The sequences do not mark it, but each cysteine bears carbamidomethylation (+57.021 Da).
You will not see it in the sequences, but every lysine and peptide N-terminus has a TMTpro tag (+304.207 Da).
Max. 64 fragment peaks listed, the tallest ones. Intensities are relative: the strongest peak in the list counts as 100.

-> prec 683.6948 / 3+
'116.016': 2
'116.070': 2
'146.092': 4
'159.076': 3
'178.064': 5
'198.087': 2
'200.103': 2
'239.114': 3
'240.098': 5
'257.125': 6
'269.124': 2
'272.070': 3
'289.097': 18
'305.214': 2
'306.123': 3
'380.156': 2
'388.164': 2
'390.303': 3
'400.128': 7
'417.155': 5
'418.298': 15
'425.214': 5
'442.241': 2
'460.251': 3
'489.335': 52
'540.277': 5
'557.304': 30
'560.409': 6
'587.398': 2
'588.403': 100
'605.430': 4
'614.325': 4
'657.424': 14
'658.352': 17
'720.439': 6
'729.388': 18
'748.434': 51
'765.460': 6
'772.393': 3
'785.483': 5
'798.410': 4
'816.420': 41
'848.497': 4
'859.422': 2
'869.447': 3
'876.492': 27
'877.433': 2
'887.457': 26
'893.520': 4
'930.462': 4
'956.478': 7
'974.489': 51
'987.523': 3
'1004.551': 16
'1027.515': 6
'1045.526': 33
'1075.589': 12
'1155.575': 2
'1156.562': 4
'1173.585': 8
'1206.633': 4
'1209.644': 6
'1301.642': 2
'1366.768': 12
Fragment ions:
y1+ 116.070
int. AS 159.076
int. QA 200.103
int. QQ 257.125
int. CQ 289.097
intact tag 305.214
int. VCQ 388.164
a1+ 390.303
int. CQQ 417.155
b1+ 418.298
y4-H2O+ 442.241
y4+ 460.251
b2+ 489.335
y5-NH3+ 540.277
y5+ 557.304
a3+ 560.409
b3+ 588.403
y6+ 658.352
a4+ 720.439
y7+ 729.388
b4+ 748.434
y8-H2O+ 798.410
y8+ 816.420
a5+ 848.497
y9-H2O+ 869.447
b5+ 876.492
y9+ 887.457
y10-H2O+ 956.478
y10+ 974.489
b6-NH3+ 987.523
b6+ 1004.551
y11-H2O+ 1027.515
y11+ 1045.526
b7+ 1075.589
y12-H2O+ 1155.575
y12-NH3+ 1156.562
y12+ 1173.585
y13+ 1301.642
ID: LAVCQQASASATPTSRP (0.99)
Modifications: only the fixed ones | Formula: C79[13C]7H146N24[15N]2O29S | Calculated mass: 2048.0645 Da | Bonds covered: 14 of 16 | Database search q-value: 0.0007 | Source protein: Mitochondrial glutamate carrier 2 (Slc25a18, Q505J6) | Cleavage: one end was not made by the enzyme | Stretches of unproven order: T14-R16

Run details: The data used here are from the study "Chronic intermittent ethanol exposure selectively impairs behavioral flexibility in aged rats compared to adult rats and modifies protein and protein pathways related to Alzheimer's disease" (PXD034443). Taxon: Rattus norvegicus. Sample details: material: hippocampus; time: aged (70 weeks old at start); tmt mix: ethanol gavage and water gavage rats; fraction: 6. Proteins were cut into peptides with trypsin. Data acquired on Q Exactive HF.